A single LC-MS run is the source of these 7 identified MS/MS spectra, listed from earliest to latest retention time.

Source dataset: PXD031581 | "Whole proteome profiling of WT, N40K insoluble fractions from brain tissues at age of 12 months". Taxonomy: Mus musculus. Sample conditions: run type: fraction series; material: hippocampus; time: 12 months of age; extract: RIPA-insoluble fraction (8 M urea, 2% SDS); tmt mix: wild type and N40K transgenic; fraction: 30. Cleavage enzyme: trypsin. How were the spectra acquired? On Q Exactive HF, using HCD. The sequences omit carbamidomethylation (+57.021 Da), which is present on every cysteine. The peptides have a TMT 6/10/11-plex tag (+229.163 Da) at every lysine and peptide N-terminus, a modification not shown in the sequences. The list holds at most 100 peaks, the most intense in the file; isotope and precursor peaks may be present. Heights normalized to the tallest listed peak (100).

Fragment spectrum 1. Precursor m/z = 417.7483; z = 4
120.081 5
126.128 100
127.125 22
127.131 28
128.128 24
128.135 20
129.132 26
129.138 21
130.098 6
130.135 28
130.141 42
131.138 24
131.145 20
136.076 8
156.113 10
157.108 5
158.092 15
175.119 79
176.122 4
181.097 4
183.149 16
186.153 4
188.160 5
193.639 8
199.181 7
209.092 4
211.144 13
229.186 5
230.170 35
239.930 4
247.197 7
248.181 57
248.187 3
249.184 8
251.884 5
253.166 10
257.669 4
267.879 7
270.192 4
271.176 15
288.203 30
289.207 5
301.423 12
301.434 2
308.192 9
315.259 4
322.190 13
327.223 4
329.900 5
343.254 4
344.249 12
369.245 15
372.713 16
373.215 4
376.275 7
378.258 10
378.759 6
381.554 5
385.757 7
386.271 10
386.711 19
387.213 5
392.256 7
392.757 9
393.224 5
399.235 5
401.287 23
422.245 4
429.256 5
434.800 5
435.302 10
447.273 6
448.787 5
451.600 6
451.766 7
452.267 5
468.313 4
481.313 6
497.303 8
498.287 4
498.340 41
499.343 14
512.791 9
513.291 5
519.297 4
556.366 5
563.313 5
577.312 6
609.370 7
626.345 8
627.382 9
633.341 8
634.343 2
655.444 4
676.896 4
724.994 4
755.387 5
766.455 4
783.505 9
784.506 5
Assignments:
y1 175.12
y2 288.20
y3 401.29
y4 498.34
y5 627.38
y7++ 448.79
b1 386.27
b1++ 193.64
b2++ 257.67
b3++ 322.19
b4++ 386.71
y1-H2O 157.11
y1-NH3 158.09
y2-H2O 270.19
y2-NH3 271.18
y4-NH3 481.31
y5-H2O 609.37
y6-NH3 766.46
y10-NH3++ 633.34
b2-NH3 497.30
b3-NH3 626.35
b4-NH3 755.39
b6-NH3++ 512.79
b7-NH3++ 577.31
PL-CO internal 183.15
PL internal 211.14
ELR internal 399.24
tag ion 230.17
reporter 126.13
reporter 127.13
reporter 127.13
reporter 128.13
reporter 128.14
reporter 129.13
reporter 129.14
reporter 130.14
reporter 130.14
reporter 131.14
reporter 131.15
y1 13C 176.12
y2 13C 289.21
b4++ 13C 387.21
y4 13C 499.34
b6-NH3++ 13C 513.29
Sequences that fit:
* RQEELREPLLR (prob. 99%)
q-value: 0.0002
Organism: Mus musculus

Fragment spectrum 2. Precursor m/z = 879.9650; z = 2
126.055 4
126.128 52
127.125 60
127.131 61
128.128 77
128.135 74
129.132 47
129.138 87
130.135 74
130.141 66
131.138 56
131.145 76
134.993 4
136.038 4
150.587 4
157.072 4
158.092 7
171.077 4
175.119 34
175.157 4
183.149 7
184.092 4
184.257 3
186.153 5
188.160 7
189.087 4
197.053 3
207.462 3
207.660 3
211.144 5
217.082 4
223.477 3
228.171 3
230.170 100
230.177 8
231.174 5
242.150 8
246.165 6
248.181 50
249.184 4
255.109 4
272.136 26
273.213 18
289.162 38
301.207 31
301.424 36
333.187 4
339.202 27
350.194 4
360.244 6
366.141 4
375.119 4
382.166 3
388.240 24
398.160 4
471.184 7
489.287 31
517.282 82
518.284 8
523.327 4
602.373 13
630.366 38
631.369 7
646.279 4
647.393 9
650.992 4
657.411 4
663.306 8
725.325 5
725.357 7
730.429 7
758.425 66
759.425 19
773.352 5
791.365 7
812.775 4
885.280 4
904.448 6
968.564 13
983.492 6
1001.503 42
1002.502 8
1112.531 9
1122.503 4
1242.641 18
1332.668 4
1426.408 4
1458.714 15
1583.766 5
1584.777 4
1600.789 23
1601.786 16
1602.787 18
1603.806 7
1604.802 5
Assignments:
y1 175.12
y2 289.16
y6 663.31
y7 791.37
y8 904.45
y9 1001.50
y11 1242.64
y13 1458.71
b1 301.21
b2 388.24
b3 517.28
b4 630.37
b5 758.43
b7 968.56
y1-NH3 158.09
y2-NH3 272.14
y6-NH3 646.28
y7-H2O 773.35
y9-H2O 983.49
y10-NH3 1112.53
a1 273.21
a2 360.24
a3 489.29
a4 602.37
a5 730.43
TS-H2O internal 171.08
PL-CO internal 183.15
TS internal 189.09
PL internal 211.14
SE internal 217.08
IQ internal 242.15
IQP internal 339.20
tag ion 230.17
reporter 126.13
reporter 127.13
reporter 127.13
reporter 128.13
reporter 128.14
reporter 129.13
reporter 129.14
reporter 130.14
reporter 130.14
reporter 131.14
reporter 131.15
tag ion 13C 231.17
b3 13C 518.28
b4 13C 631.37
b5 13C 759.43
y9 13C 1002.50
Sequences that fit:
* ASEIQPLQGTSENR (prob. 99%)
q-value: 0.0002

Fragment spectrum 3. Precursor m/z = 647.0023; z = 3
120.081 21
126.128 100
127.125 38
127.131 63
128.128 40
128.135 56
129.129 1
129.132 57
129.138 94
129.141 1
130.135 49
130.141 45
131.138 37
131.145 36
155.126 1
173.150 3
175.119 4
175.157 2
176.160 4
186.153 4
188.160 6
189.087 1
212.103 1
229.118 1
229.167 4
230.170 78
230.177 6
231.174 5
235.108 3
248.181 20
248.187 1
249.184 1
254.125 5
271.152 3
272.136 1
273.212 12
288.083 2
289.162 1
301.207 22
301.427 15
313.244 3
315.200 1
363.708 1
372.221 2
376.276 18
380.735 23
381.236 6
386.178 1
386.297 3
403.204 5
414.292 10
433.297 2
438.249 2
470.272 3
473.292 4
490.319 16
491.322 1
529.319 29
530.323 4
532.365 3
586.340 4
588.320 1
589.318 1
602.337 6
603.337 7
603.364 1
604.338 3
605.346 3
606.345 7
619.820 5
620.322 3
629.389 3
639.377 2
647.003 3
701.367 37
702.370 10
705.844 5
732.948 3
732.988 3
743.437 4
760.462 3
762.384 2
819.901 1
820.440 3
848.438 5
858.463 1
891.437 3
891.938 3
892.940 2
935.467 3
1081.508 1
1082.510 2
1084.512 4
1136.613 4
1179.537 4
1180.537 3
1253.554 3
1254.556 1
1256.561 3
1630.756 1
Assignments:
y1 376.28
y2 490.32
y4 760.46
y4++ 380.74
y5++ 438.25
y8++ 619.82
y10++ 705.84
y12++ 819.90
b1 301.21
b2 414.29
b3 529.32
b4 586.34
b5 701.37
b6 848.44
b7 935.47
b9 1179.54
y2-NH3 473.29
y3-NH3 629.39
y3-NH3++ 315.20
y4-NH3 743.44
y4-NH3++ 372.22
y5-NH3 858.46
a1 273.21
a2 386.30
a6 820.44
precursor+++ 647.00
LD internal 229.12
FS internal 235.11
NR internal 271.15
DGD internal 288.08
DNR internal 386.18
immonium F 120.08
tag ion 230.17
reporter 126.13
reporter 127.13
reporter 127.13
reporter 128.13
reporter 128.14
reporter 129.13
reporter 129.13
reporter 129.14
reporter 129.14
reporter 130.14
reporter 130.14
reporter 131.14
reporter 131.15
tag ion 13C 231.17
y4++ 13C 381.24
y2 13C 491.32
b3 13C 530.32
y8++ 13C 620.32
b5 13C 702.37
b9 13C 1180.54
Sequences that fit:
* ALDGDFSEDNRNK (prob. 99%)
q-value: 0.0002
Organism: Mus musculus

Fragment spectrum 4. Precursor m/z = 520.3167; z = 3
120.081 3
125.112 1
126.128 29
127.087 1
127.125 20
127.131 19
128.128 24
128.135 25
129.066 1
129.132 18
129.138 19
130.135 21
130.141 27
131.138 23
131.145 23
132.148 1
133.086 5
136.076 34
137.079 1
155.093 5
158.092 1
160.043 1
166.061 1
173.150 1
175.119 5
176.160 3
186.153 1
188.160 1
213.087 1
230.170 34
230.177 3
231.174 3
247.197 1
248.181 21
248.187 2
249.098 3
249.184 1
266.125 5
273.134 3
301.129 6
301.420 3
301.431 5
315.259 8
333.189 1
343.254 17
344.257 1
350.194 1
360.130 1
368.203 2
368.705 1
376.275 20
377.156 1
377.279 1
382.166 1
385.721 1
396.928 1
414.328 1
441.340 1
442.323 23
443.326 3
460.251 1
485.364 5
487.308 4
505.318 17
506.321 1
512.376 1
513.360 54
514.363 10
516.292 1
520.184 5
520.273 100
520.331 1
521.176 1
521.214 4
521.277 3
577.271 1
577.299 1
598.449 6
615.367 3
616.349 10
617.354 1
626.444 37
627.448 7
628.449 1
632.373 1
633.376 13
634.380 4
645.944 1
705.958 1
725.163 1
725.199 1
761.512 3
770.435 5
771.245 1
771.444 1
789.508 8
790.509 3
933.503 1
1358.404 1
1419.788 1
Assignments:
y1 376.28
y2 505.32
y3 633.38
y4 770.44
y4++ 385.72
y5 933.50
b1 343.25
b2 442.32
b3 513.36
b4 626.44
b5 789.51
y2-H2O 487.31
y3-H2O 615.37
y3-NH3 616.35
a1 315.26
a2 414.33
a3 485.36
a4 598.45
a5 761.51
HQ internal 266.13
YH-CO internal 273.13
YH internal 301.13
immonium Y 136.08
tag ion 230.17
reporter 126.13
reporter 127.13
reporter 127.13
reporter 128.13
reporter 128.14
reporter 129.13
reporter 129.14
reporter 130.14
reporter 130.14
reporter 131.14
reporter 131.15
reporter 13C 132.15
immonium Y 13C 137.08
tag ion 13C 231.17
b1 13C 344.26
y1 13C 377.28
b2 13C 443.33
y2 13C 506.32
b3 13C 514.36
y3-NH3 13C 617.35
b4 13C 627.45
b4 13C2 628.45
y3 13C 634.38
y4 13C 771.44
b5 13C 790.51
Sequences that fit:
* LVALYHQEK (prob. 99%)
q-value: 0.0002
Organism: Mus musculus

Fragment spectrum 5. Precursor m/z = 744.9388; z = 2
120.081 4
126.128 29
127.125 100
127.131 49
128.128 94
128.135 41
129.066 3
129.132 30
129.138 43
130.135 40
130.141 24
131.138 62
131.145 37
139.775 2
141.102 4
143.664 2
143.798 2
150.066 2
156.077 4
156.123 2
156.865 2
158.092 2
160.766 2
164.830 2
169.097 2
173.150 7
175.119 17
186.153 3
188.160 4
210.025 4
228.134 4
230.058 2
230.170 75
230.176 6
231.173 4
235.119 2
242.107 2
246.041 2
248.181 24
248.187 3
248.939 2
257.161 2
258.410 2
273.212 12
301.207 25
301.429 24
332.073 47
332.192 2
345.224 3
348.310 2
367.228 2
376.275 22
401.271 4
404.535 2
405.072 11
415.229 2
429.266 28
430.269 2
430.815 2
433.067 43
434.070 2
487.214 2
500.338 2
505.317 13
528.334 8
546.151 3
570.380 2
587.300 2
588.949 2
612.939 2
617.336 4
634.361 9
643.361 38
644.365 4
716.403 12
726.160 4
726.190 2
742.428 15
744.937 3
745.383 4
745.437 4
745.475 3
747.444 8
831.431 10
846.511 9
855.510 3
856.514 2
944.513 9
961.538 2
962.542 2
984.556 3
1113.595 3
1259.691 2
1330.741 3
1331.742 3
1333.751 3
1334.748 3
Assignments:
y1 376.28
y2 505.32
y3 634.36
y4 747.44
y5 846.51
y6 961.54
b1 301.21
b2 429.27
b3 528.33
b4 643.36
b5 742.43
b6 855.51
b7 984.56
b8 1113.60
y3-NH3 617.34
y6-NH3 944.51
a1 273.21
a2 401.27
a3 500.34
precursor++ 744.94
tag ion 230.17
reporter 126.13
reporter 127.13
reporter 127.13
reporter 128.13
reporter 128.14
reporter 129.13
reporter 129.14
reporter 130.14
reporter 130.14
reporter 131.14
reporter 131.15
tag ion 13C 231.17
b2 13C 430.27
b4 13C 644.37
precursor++ 13C 745.44
b6 13C 856.51
y6 13C 962.54
Sequences that fit:
* AQVDVLEEK (prob. 99%)
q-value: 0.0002
Organism: Mus musculus

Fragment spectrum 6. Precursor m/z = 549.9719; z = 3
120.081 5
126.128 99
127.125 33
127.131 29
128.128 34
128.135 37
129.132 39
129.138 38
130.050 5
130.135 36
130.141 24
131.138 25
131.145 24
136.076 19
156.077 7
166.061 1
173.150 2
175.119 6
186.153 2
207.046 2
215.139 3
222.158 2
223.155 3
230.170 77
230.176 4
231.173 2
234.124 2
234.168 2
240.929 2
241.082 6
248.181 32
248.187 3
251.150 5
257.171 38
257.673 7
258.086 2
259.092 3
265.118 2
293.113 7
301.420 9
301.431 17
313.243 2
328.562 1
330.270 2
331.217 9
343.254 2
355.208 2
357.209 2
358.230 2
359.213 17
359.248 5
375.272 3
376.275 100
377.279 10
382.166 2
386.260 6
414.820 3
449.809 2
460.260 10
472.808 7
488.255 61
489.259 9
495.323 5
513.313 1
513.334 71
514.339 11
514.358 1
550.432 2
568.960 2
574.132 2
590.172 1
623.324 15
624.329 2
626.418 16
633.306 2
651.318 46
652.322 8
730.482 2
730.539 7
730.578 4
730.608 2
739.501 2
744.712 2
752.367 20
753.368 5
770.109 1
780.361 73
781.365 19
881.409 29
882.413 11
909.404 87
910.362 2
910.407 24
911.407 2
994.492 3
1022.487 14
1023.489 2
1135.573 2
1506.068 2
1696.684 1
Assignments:
y1 376.28
y2 513.33
y2++ 257.17
y3 626.42
y4 739.50
b1 359.21
b2 488.26
b3 651.32
b4 780.36
b5 909.40
b6 1022.49
b7 1135.57
y1-NH3 359.25
y2-H2O 495.32
b3-H2O 633.31
a1 331.22
a2 460.26
a3 623.32
a4 752.37
a5 881.41
a6 994.49
LH-CO internal 223.16
EE-H2O internal 241.08
LH internal 251.15
EE internal 259.09
EY-CO internal 265.12
EY internal 293.11
immonium Y 136.08
tag ion 230.17
reporter 126.13
reporter 127.13
reporter 127.13
reporter 128.13
reporter 128.14
reporter 129.13
reporter 129.14
reporter 130.14
reporter 130.14
reporter 131.14
reporter 131.15
tag ion 13C 231.17
y2++ 13C 257.67
y1 13C 377.28
b2 13C 489.26
y2 13C 514.34
a3 13C 624.33
b3 13C 652.32
a4 13C 753.37
b4 13C 781.37
a5 13C 882.41
b5 13C 910.41
b5 13C2 911.41
b6 13C 1023.49
Sequences that fit:
* EEYEELLHK (prob. 99%)
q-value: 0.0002
Organism: Mus musculus

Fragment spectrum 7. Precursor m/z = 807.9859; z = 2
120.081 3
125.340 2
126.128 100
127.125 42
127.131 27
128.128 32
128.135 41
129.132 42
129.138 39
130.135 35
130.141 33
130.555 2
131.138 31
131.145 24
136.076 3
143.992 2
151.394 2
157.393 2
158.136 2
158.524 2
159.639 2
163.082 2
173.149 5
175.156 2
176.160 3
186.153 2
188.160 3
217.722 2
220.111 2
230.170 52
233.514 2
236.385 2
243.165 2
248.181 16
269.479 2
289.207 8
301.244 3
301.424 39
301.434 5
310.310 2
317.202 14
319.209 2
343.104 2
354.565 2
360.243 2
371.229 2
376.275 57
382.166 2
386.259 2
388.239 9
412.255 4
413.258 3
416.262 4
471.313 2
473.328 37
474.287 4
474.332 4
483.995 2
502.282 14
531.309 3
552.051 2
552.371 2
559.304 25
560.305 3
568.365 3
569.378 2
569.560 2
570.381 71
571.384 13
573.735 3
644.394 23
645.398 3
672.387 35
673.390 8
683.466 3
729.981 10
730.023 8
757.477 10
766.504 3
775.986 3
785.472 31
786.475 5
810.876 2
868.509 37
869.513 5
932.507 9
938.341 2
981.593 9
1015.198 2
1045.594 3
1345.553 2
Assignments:
y1 376.28
y2 473.33
y3 570.38
y4 683.47
b1 317.20
b2 388.24
b3 502.28
b4 559.30
b5 672.39
b6 785.47
b7 932.51
b8 1045.59
y3-H2O 552.37
y5-CH4SO 766.50
b7-CH4SO 868.51
b8-CH4SO 981.59
a1 289.21
a2 360.24
a3 474.29
a4 531.31
a5 644.39
a6 757.48
precursor-CH4SO++ 775.99
tag ion 230.17
reporter 126.13
reporter 127.13
reporter 127.13
reporter 128.13
reporter 128.14
reporter 129.13
reporter 129.14
reporter 130.14
reporter 130.14
reporter 131.14
reporter 131.15
y2 13C 474.33
b4 13C 560.31
y3 13C 571.38
a5 13C 645.40
b5 13C 673.39
b6 13C 786.48
b7-CH4SO 13C 869.51
Sequences that fit:
* SANGLLM[Oxidation]LPPK (prob. 99%)
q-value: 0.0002
Organism: Mus musculus